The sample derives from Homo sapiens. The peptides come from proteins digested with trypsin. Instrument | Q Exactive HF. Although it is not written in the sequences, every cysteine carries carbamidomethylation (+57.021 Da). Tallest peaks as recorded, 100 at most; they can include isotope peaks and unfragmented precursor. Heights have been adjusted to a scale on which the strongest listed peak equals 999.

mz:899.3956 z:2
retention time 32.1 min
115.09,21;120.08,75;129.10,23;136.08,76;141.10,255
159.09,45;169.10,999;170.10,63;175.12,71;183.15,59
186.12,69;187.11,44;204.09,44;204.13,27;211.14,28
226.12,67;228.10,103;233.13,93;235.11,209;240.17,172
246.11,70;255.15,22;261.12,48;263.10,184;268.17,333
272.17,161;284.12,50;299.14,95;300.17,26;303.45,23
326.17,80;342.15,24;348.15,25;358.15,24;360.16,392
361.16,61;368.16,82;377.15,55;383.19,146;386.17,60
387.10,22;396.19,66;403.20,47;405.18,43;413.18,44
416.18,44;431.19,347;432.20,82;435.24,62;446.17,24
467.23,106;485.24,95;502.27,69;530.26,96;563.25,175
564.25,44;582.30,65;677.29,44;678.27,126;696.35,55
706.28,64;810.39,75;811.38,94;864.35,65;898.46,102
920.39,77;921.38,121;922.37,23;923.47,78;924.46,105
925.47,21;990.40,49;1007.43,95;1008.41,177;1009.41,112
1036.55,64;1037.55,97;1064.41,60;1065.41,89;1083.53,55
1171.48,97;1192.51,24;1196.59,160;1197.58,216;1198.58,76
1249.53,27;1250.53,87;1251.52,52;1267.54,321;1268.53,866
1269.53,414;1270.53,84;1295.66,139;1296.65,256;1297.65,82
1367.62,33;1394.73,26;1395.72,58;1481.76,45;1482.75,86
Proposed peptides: {"DFPAVPYSGWDFN[Ammonia-loss]DGK": "70%"}
Explained peaks: y2 at 204.13, y4 at 416.18, y5 at 563.25, y6 at 678.27, y7 at 864.35, y8 at 921.38, y9 at 1008.41, y10 at 1171.48, y11 at 1268.53, b2 at 263.10, b3 at 360.16, b4 at 431.19, b5 at 530.26, y1-H2O at 129.10, y2-H2O at 186.12, y2-NH3 at 187.11, y9-H2O at 990.40, b3-H2O at 342.15, b4-H2O at 413.18, a2 at 235.11, a4 at 403.20, a5 at 502.27, PAV internal at 268.17, PYS internal at 348.15, PYSG internal at 405.18, SGWD internal at 446.17, PYSGWD internal at 706.28, immonium F at 120.08, immonium Y at 136.08, immonium W at 159.09, b3 M+1 at 361.16, b4 M+1 at 432.20, y5 M+1 at 564.25, y9 M+1 at 1009.41, y11 M+1 at 1269.53, y11 M+2 at 1270.53